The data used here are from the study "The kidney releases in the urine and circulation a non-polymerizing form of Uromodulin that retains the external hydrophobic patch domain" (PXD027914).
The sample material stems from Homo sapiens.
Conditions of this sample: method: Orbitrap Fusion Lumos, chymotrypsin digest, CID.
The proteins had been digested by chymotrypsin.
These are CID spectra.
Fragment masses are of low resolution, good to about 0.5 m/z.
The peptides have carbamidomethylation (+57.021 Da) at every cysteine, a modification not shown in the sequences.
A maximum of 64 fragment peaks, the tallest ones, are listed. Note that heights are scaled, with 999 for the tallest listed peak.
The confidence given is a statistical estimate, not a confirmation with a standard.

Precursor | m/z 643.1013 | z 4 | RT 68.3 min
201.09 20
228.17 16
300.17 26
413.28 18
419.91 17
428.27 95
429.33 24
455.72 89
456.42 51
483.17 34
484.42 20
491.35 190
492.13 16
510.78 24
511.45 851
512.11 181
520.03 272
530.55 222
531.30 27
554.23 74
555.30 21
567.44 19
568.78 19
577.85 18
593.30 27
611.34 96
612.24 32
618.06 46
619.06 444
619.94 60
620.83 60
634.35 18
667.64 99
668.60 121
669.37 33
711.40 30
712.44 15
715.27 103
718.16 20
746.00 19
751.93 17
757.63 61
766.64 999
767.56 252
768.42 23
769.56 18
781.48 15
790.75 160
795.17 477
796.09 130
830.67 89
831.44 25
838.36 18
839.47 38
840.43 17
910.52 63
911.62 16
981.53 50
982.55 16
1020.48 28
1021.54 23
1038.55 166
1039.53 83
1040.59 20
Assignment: TVVQPSVGAAAGPVVPPCPGRIRHF [confident, 99%]
Formula: C115H185N35O30S; Calculated monoisotopic mass: 2568.3747 Da; Error: +0.5 ppm; Share of listed intensity explained: 74%; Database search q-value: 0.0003; Taxon: Homo sapiens; Precursor neutral mass: 2568.376 Da
Peak identities:
201.09 20 b2
228.17 16 none
300.17 26 b3
413.28 18 none
419.91 17 none
428.27 95 b4
429.33 24 b4 13C
455.72 89 b10++
456.42 51 none
483.17 34 none
484.42 20 none
491.35 190 b11++
492.13 16 none
510.78 24 b12-H2O++
511.45 851 y13+++
512.11 181 none
520.03 272 b12++
530.55 222 y14+++
531.30 27 none
554.23 74 none
555.30 21 none
567.44 19 none
568.78 19 none
577.85 18 none
593.30 27 none
611.34 96 none
612.24 32 none
618.06 46 b14++
619.06 444 y10++
619.94 60 none
620.83 60 none
634.35 18 none
667.64 99 b15++
668.60 121 y11++
669.37 33 none
711.40 30 none
712.44 15 none
715.27 103 none
718.16 20 none
746.00 19 none
751.93 17 none
757.63 61 none
766.64 999 y13++
767.56 252 none
768.42 23 none
769.56 18 none
781.48 15 none
790.75 160 y23+++
795.17 477 y14++
796.09 130 none
830.67 89 y15++
831.44 25 none
838.36 18 none
839.47 38 b9
840.43 17 b9 13C
910.52 63 b10
911.62 16 b10 13C
981.53 50 b11
982.55 16 b11 13C
1020.48 28 b12-H2O
1021.54 23 none
1038.55 166 b12
1039.53 83 b12 13C
1040.59 20 none